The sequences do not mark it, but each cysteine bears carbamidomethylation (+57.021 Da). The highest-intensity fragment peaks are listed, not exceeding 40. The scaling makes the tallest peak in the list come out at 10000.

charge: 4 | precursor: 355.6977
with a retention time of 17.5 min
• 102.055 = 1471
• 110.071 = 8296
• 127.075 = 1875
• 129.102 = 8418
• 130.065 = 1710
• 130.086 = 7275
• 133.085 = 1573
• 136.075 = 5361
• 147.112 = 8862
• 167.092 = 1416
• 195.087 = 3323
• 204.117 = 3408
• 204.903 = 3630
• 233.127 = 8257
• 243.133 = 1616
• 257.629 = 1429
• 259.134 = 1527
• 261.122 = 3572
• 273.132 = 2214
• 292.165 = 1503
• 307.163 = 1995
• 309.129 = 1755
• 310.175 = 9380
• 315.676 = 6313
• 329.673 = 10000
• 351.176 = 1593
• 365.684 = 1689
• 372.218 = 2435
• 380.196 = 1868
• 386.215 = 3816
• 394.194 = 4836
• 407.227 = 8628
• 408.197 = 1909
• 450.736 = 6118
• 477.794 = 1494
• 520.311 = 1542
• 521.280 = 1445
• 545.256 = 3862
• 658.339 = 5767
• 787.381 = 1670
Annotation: 147.112 is y1 +K | 310.175 is y2 +Y | 407.227 is y3 +P | 204.117 is y3^2 | 520.311 is y4 +L | 521.280 is b5 | 658.339 is b6 +H | 329.673 is b6^2 | 386.215 is b7^2 +L | 450.736 is b8^2 +E | 129.102 is y1-H2O | 130.086 is y1-NH3 | 292.165 is y2-H2O | 167.092 is internal-GH-CO | 195.087 is internal-GH | 233.127 is internal-PY-CO | 243.133 is internal-LE | 261.122 is internal-PY | 309.129 is internal-GHN | 351.176 is internal-HNV | 408.197 is internal-GHNV | 102.055 is imm. E | 110.071 is imm. H | 136.075 is imm. Y
Likeliest peptide: IGHNVHLELPYK
Reliability: 99%
Chemical formula: C66H102N18O17 | Share of listed intensity explained: 74% | Cleavages seen: 7 of 11 | Source protein: Titin (Ttn, A2ASS6) | Position in protein: 29366-29377 | Species: Mus musculus | Neutral mass: 1418.762 Da | Order not shown by the fragments: I1-V5

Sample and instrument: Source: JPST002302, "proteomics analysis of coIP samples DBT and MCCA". Taxonomy: Mus musculus. Conditions of this sample: treatment: anti-DBT antibody pull-down. Proteins were cut into peptides with trypsin. Instrument: Q Exactive, HCD.